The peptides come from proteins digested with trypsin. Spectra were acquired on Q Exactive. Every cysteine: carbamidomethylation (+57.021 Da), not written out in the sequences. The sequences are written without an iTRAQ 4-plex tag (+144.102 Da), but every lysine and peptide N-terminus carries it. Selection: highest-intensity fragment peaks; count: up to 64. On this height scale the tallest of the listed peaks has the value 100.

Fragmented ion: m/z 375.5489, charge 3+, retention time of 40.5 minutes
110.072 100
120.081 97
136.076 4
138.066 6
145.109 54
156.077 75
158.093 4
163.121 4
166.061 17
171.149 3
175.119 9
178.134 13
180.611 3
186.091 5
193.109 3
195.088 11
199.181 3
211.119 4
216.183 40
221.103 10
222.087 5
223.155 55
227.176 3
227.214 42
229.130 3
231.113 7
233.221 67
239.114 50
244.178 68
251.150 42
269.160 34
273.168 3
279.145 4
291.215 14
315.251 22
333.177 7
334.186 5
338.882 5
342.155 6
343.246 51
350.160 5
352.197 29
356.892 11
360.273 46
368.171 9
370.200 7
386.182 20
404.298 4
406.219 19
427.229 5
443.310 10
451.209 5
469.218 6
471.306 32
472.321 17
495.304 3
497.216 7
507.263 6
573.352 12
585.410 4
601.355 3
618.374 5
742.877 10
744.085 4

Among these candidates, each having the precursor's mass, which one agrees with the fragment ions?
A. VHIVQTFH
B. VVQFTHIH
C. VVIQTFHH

Option B. Per candidate, the matched b and y ions number 2 for A, 8 for B and 3 for C.

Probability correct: 99%
What each peak is: y1 at 156.08, y2 at 269.16, y3 at 406.22, y4 at 507.26, b1 at 244.18, b2 at 343.25, b3 at 471.31, b4 at 618.37, y1-H2O at 138.07, y2-H2O at 251.15, a1 at 216.18, a2 at 315.25, a3 at 443.31, internal-TH-CO at 211.12, internal-TH-H2O at 221.10, internal-TH at 239.11, internal-THI-H2O at 334.19, internal-THI at 352.20, internal-FTH-H2O at 368.17, internal-FTH at 386.18, immonium H at 110.07, immonium F at 120.08, tag ion at 145.11